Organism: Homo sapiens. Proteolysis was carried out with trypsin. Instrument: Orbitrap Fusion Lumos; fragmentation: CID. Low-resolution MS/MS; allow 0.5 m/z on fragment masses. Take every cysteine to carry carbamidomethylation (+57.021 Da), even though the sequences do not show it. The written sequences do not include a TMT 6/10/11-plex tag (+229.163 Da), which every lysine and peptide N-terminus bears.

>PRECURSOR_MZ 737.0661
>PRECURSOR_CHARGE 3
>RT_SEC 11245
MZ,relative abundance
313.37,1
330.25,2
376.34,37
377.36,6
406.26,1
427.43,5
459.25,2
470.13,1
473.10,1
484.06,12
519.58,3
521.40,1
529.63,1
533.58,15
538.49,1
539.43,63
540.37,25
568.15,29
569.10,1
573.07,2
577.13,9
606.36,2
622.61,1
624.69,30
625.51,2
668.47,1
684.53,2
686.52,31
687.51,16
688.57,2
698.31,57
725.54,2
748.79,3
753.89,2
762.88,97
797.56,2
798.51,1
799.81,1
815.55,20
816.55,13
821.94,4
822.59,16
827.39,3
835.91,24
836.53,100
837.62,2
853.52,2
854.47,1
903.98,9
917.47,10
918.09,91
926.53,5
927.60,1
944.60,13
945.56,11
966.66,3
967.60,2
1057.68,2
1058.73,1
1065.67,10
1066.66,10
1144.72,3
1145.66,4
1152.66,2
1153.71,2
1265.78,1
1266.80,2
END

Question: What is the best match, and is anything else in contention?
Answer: HEEIDLVSLEEFYK
Confidence: very high
Other candidates: none

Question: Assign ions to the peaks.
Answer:
- 376.34: y1
- 377.36: y1 iso1
- 427.43: b5++
- 484.06: b6++
- 533.58: b7++
- 539.43: y2
- 540.37: y2 iso1
- 568.15: b8-H2O++
- 577.13: b8++
- 624.69: b9-H2O++
- 686.52: y3
- 687.51: y3 iso1
- 698.31: b10++
- 762.88: b11++
- 815.55: y4
- 816.55: y4 iso1
- 835.91: b12++
- 853.52: b5
- 854.47: b5 iso1
- 917.47: b13++
- 926.53: y5-H2O
- 927.60: y5-H2O iso1
- 944.60: y5
- 966.66: b6
- 1065.67: b7
- 1144.72: y7
- 1152.66: b8
- 1265.78: b9